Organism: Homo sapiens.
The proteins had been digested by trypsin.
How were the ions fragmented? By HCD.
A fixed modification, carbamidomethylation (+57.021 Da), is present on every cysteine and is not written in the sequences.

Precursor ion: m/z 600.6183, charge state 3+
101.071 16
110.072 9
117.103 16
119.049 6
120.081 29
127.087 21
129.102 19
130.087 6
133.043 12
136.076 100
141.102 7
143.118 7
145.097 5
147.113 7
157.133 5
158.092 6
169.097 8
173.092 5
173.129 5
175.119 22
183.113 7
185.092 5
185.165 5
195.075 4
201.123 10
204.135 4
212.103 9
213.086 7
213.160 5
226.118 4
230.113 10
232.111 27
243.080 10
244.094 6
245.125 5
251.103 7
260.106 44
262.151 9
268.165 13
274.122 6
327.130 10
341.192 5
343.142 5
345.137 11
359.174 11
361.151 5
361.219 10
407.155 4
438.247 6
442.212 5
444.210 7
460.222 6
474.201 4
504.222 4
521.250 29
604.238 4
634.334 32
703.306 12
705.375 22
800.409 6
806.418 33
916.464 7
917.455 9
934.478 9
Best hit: VCVTQDYQTALCVSR (confidence 99%)
Modifications: only the fixed ones
Molecular formula: C74H122N22O26S2
Calculated monoisotopic mass: 1798.8342 Da
Bond coverage: 12 of 14
Protein's organism: Homo sapiens
Residues whose order the peaks leave open: V1-C2, Q5-D6
Labelled peaks:
imm Q	101.071
imm C(cam)	133.043
imm Y	136.076
int TA-CO	145.097
y1-NH3	158.092
int TA	173.092
int VT-CO	173.129
y1	175.119
int VT-H2O	183.113
int VT	201.123
int TQ-H2O	212.103
int TQ	230.113
a2	232.111
int QD	244.094
y2-NH3	245.125
b2	260.106
y2	262.151
int LC	274.122
int TQD-H2O	327.130
int CVT-H2O	343.142
int TQD	345.137
b3	359.174
int CVT	361.151
y3	361.219
int QDY	407.155
b4-H2O	442.212
int VTQD	444.210
b4	460.222
y4-NH3	504.222
y4	521.250
y5	634.334
b6	703.306
y6	705.375
y7	806.418
y8-H2O	916.464
y8-NH3	917.455
y8	934.478